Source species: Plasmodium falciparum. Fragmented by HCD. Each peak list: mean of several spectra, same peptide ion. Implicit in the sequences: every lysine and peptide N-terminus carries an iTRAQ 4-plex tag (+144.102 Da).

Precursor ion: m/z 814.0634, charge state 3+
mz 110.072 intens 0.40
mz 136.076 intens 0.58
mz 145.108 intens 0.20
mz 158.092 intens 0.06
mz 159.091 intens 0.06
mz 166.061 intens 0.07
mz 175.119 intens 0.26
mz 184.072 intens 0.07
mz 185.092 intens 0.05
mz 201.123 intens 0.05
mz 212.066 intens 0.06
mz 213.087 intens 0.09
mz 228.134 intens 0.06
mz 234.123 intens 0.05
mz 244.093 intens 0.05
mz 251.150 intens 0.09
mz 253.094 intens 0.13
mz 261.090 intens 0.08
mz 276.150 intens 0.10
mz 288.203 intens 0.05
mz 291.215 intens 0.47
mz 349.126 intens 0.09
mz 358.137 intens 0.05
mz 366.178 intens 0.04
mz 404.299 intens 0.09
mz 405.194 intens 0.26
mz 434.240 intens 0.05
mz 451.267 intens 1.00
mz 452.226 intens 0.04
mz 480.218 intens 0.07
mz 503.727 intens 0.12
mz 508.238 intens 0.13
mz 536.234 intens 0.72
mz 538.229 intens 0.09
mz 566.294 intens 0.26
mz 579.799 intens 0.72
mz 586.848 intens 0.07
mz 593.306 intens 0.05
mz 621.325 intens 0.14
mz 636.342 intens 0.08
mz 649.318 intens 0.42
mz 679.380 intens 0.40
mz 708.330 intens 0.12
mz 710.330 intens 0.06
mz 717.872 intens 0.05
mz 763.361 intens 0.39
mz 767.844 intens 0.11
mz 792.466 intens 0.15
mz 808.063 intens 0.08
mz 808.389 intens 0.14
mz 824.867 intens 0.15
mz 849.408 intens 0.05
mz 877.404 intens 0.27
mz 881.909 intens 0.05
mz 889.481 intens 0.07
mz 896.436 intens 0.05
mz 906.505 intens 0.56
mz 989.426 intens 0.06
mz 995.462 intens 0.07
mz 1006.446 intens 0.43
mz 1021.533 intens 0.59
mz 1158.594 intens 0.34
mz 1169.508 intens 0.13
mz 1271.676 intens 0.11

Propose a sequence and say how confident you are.
#1 MEMLNNEYLHDNILDYIR (firm, 99%)

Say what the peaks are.
imm H 110.07, imm Y 136.08, intact tag 145.11, y(1)-NH3 158.09, y(1) 175.12, internal LN 228.13, internal NE 244.09, internal LH 251.15, internal HD 253.09, internal EM 261.09, b(1) 276.15, y(2) 288.20, internal NNE 358.14, internal LHD 366.18, b(2) 405.19, y(3)-NH3 434.24, y(3) 451.27, internal LHDN 480.22, a(3) 508.24, b(3) 536.23, y(4) 566.29, y(9)++ 579.80, a(4) 621.33, y(10)++ 636.34, b(4) 649.32, y(5) 679.38, b(10)++ 710.33, y(11)++ 717.87, b(5) 763.36, b(11)++ 767.84, y(6) 792.47, prec-H2O+++ 808.06, prec-NH3+++ 808.39, b(12)++ 824.87, a(6) 849.41, b(6) 877.40, y(7)-NH3 889.48, y(14)++ 896.44, y(7) 906.51, b(7)-NH3 989.43, b(15)++ 995.46, b(7) 1006.45, y(8) 1021.53, y(9) 1158.59, b(8) 1169.51, y(10) 1271.68

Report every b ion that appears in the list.
b1, b2, b3, b4, b5, b6, b7, b8, b10, b11, b12 and b15.

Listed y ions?
y1, y2, y3, y4, y5, y6, y7, y8, y9, y10, y11 and y14.

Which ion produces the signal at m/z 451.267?
The signal at m/z 451.267 is annotated y(3): the last 3 residues (YIR), charge 1+.